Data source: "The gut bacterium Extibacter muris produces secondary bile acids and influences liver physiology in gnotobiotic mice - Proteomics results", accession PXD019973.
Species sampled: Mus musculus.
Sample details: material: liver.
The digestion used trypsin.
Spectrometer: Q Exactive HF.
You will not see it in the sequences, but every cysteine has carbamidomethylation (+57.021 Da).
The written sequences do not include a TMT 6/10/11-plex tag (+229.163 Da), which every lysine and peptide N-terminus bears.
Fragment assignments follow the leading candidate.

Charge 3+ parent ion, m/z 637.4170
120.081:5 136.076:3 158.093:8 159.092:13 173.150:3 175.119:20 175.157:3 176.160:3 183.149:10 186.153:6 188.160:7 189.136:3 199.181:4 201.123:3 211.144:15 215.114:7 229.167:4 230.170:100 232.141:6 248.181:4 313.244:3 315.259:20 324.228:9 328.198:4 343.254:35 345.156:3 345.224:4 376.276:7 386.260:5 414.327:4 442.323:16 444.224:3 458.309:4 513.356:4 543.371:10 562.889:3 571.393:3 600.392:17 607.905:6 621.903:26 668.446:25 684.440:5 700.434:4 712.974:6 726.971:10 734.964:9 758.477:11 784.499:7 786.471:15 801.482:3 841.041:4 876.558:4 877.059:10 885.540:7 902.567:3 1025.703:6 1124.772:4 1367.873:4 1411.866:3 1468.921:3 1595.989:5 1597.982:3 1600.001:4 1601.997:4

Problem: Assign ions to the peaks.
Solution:
  158.093 y1-NH3
  159.092 W immonium
  175.119 y1
  183.149 internal PI-CO
  201.123 internal VT
  211.144 internal PI
  215.114 y2-NH3
  230.170 cleaved tag
  232.141 y2
  315.259 a1
  324.228 internal PII
  328.198 y3-NH3
  343.254 b1
  345.156 internal TGW
  345.224 y3
  414.327 a2
  442.323 b2
  444.224 internal VTGW
  458.309 y4
  513.356 y7^2
  543.371 b3
  562.889 y8^2
  571.393 y5
  600.392 b4
  621.903 b7^2
  668.446 y6
  684.440 y10^2
  700.434 internal GWVK
  726.971 b9^2
  734.964 y11^2
  758.477 a5
  784.499 y12^2
  786.471 b5
  885.540 b6
  1025.703 y7
  1124.772 y8
  1367.873 y10
  1468.921 y11

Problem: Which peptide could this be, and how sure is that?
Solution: LVTGWVKPIIIGR
Probability: 99%

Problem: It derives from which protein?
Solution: Isocitrate dehydrogenase [NADP] cytoplasmic (Idh1, O88844), residues 120 to 132.

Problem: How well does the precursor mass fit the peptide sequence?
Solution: That is an error of +0.5 ppm, since the calculated m/z is 637.4167.